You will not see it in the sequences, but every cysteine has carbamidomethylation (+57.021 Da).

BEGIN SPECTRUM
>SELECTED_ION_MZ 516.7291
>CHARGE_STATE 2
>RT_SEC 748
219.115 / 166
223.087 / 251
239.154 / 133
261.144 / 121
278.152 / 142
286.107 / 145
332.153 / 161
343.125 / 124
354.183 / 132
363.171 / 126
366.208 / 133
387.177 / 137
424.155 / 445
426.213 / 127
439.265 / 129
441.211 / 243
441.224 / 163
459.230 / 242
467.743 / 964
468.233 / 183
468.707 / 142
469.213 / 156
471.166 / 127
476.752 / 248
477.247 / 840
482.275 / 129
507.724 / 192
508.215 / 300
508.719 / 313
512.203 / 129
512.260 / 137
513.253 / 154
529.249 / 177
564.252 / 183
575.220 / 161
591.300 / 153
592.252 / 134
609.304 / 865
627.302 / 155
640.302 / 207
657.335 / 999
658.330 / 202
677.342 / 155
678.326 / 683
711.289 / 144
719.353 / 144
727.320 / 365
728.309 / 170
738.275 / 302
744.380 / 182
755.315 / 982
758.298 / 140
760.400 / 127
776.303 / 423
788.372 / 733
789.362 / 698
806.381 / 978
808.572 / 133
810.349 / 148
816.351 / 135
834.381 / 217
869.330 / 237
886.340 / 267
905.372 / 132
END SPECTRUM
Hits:
1) KQS[Phospho]PAYMK: firm, 99%
Modifications: phosphorylation on S3; Formula: C42H70N11O15PS; Matched intensity: 56%; Bond coverage: 6 of 7; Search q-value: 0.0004; Protein match: Zinc finger protein Helios (IKZF2, Q9UKS7); Protein's organism: Homo sapiens; Neutral mass: 1031.444 Da
Peak labels:
- b6-H3PO4, 657.335
- b6, 755.315
- y7-H3PO4, 806.381
- precursor-H3PO4++, 467.743
- y5, 609.304
- b7-H3PO4, 788.372
- y6-H3PO4, 678.326
- b3, 424.155
- y6, 776.303
- precursor-NH3++ isotope, 508.719
- b6-NH3, 738.275
- precursor-NH3++, 508.215
- b7, 886.340
- y3, 441.211
- b7-NH3, 869.330
- precursor-H2O++, 507.724
- a5, 564.252
- b5-NH3, 575.220
- y2, 278.152
- y6-H2O, 758.298
- y4, 512.260
- b5, 592.252
- b2-H2O, 239.154

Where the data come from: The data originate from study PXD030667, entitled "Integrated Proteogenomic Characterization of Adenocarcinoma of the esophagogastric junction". The sample analysed here came from Homo sapiens. Digestion enzyme: trypsin. The measurements were made on autoflex.